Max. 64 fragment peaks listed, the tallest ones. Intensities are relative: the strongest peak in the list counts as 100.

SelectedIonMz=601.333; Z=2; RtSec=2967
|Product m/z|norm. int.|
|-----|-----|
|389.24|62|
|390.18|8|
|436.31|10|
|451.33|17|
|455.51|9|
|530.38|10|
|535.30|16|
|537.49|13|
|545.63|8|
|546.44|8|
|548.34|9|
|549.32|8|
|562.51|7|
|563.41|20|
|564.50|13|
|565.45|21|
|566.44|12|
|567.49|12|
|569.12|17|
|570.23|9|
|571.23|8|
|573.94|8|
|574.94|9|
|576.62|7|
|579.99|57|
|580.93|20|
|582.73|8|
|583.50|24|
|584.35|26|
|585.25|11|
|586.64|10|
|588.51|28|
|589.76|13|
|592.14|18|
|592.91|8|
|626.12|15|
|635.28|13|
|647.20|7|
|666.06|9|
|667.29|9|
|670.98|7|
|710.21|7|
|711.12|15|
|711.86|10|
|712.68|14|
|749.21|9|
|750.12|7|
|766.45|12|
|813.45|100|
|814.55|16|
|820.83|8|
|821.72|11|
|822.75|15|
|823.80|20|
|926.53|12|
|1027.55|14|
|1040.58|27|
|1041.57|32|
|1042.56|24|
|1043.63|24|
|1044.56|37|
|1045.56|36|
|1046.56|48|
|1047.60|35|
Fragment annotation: y3 at 389.24 | y3 isotope at 390.18 | b1 at 436.31 | b2 at 535.30 | y6 at 766.45 | b4 at 813.45 | b4 isotope at 814.55 | b5 at 926.53 | b6 at 1027.55
Interpretation: (+304.21)-MVYDITR - high, 95%
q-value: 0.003; Protein's organism: Homo sapiens; Precursor neutral mass: 1200.651 Da; Termini: one end was not made by the enzyme; Order not fixed by the main ion series: Y3-D4

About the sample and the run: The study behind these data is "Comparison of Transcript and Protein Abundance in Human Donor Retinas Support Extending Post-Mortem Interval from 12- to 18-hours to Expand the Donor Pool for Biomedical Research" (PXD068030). Organism(s): Homo sapiens. Conditions of this sample: material: retina (macular punch inferior to fovea); mixed in multiplex: post-mortem interval 12 h and 18 h, 7 donors; fraction: high pH fraction 27% acetonitrile. Protease for the digest: trypsin. Instrument: Orbitrap Eclipse, CID. The fragment scans are low resolution (about ±0.5 m/z).